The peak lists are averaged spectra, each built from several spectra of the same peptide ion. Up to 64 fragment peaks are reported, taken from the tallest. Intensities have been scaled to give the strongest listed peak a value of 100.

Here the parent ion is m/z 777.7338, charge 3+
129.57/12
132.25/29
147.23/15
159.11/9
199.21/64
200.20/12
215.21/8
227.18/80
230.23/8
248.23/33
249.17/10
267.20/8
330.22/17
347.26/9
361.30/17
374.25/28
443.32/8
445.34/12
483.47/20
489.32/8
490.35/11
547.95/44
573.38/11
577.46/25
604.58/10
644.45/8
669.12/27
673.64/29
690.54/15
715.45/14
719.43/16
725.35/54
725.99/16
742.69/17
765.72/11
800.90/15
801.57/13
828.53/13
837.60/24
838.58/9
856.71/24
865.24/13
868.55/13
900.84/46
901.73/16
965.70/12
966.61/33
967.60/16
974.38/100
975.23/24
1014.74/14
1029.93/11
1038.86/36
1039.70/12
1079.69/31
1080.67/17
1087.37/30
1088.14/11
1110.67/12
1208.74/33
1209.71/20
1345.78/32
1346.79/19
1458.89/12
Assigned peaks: 147.23 y1, 159.11 b2, 230.23 y2-H2O, 248.23 y2, 361.30 y3, 490.35 y4, 577.46 y5, 673.64 y11++, 690.54 y6, 725.35 y19+++, 765.72 y13++, 800.90 y14++, 837.60 y7, 838.58 y7 M+1, 865.24 y15++, 900.84 y16++, 966.61 y8, 967.60 y8 M+1, 974.38 y17++, 1038.86 y18++, 1079.69 y9, 1080.67 y9 M+1, 1087.37 y19++, 1208.74 y10, 1209.71 y10 M+1, 1345.78 y11, 1346.79 y11 M+1, 1458.89 y12
First choice: SAPEFAQAALHEIEFLSEITK - high
Matched intensity: 52%
Backbone bonds with an ion: 19 of 20

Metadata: Sampled organism(s): Zea mays. Which fragmentation method? HCD. Fragments were measured at unit resolution, so match them within 0.5 m/z.